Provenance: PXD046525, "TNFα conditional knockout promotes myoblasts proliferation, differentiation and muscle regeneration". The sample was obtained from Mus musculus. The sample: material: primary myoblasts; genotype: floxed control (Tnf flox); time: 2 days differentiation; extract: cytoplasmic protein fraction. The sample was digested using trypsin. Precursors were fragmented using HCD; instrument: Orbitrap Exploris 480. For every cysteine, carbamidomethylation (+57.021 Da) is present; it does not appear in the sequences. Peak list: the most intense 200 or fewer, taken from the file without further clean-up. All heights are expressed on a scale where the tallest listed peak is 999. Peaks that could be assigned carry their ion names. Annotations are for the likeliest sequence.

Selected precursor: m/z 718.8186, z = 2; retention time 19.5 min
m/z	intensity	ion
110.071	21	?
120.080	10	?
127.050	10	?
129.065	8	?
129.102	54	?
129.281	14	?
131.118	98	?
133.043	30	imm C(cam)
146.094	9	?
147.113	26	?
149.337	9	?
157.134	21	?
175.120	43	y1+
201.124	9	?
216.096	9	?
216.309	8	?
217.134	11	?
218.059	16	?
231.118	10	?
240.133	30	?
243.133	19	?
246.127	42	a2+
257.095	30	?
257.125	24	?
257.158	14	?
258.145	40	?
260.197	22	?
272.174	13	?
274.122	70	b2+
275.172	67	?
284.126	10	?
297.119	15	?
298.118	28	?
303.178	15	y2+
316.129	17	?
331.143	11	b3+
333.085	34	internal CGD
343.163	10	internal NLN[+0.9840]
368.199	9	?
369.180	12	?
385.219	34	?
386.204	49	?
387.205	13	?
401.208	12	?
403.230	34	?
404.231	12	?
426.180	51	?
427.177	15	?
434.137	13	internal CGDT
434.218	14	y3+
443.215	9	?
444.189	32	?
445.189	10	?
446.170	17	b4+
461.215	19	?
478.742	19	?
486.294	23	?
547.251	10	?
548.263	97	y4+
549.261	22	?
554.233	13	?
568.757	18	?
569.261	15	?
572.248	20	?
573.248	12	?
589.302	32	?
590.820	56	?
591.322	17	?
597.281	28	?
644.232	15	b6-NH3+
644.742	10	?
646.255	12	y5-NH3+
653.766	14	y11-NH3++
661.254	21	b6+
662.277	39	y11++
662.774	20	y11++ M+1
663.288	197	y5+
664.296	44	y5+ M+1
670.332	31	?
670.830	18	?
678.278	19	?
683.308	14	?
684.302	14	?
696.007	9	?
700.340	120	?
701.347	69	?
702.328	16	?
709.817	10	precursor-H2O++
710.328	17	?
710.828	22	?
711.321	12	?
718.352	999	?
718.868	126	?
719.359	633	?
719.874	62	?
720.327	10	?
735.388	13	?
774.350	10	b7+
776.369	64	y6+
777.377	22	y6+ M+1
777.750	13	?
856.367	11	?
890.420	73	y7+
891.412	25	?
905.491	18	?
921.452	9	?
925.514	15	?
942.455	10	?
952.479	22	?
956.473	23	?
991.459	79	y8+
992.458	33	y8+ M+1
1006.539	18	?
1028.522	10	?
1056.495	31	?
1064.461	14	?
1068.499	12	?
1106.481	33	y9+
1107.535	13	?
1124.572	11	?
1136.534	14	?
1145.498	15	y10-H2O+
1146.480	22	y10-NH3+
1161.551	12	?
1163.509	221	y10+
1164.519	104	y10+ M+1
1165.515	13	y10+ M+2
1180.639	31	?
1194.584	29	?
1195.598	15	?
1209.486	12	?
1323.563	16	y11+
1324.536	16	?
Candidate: LCGDTNLN[+0.9840]NMQR, good, 95%
PTMs: deamidation on N8
Elemental formula: C55H93N19O22S2
Precursor error: +3.0 ppm
Matched intensity: 28%
Backbone bonds with an ion: 11 of 11
From protein: Importin-5 (Ipo5, Q8BKC5)
Precursor neutral mass: 1435.623 Da
Order not shown by the fragments: none